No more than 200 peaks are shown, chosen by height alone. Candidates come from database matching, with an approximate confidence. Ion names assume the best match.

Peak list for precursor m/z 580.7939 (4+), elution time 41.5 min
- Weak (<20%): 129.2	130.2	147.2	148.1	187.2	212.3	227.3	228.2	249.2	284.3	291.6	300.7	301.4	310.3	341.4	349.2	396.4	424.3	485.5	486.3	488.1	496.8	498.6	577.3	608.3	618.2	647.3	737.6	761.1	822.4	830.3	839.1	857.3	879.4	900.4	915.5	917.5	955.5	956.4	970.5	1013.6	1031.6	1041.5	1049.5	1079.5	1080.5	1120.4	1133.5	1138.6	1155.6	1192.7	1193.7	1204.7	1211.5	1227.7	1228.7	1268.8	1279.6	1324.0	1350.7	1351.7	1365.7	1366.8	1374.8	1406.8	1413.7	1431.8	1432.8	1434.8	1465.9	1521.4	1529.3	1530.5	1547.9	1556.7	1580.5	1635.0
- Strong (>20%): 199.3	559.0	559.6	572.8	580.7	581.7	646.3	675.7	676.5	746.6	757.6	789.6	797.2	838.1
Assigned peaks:
147.2: y1+
310.3: y2+
212.3: y3++
675.7: y11++
761.1: y13++
789.6: y14++
838.1: y15++
559.0: y15+++
917.5: y17++
187.2: b3++
488.1: b4+
646.3: b6+
857.3: b9+
970.5: b10+
879.4: y16-H2O++
618.2: a6+
129.2: a1+ or y1-H2O+
647.3: b6+ isotope
Best candidate: RESDGTPGGLASLENERQIYK
Conf.: very high
Competing matches: none
Elemental formula: C97H158N30O36
Calculated mass: 2319.1455 Da
Precursor error: +0.4 ppm
Matched intensity: 33%
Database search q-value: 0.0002
Protein: Sorbin and SH3 domain-containing protein 1 (Sorbs1, Q62417)
Precursor neutral mass: 2319.146 Da
Residues the ladder does not order: R1-S3, G5-T6, A11-Q18

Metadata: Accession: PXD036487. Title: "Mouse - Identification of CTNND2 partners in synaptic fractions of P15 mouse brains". Species: Mus musculus. Sample conditions: strain: Swiss; material: brain synaptic membrane fraction; time: postnatal day 15. The sample was digested using trypsin. Instrument: Orbitrap Fusion (fragmentation by HCD). Fragment masses are of low resolution, good to about 0.5 m/z.